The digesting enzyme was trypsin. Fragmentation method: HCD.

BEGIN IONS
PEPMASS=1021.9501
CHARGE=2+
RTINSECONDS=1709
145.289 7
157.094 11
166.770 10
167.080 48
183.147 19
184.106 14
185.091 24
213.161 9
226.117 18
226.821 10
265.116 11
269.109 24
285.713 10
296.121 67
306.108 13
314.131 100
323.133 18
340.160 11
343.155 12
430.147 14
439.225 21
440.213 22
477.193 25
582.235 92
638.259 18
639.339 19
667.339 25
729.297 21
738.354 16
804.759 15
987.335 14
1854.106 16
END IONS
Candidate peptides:
* NPQVDIAEDNAFFPSEYS, good, 90%
Modifications: none; Elemental formula: C91H127N21O33; Calculated mass: 2041.8905 Da; Precursor mass error: -2.4 ppm; Explained intensity: 59%; Cleavages seen: 6 of 17; Neutral mass: 2041.886 Da
Labelled peaks: y2 +YS at 269.109 | y5 +PSE at 582.235 | y6 +F at 729.297 | b3 +NPQ at 340.160 | b4 +V at 439.225 | b6 +DI at 667.339 | b3-NH3 at 323.133 | a2 at 184.106 | a6 at 639.339 | internal PSE-H2O at 296.121 | internal PSE at 314.131 | internal QVD at 343.155 | internal PSEY at 477.193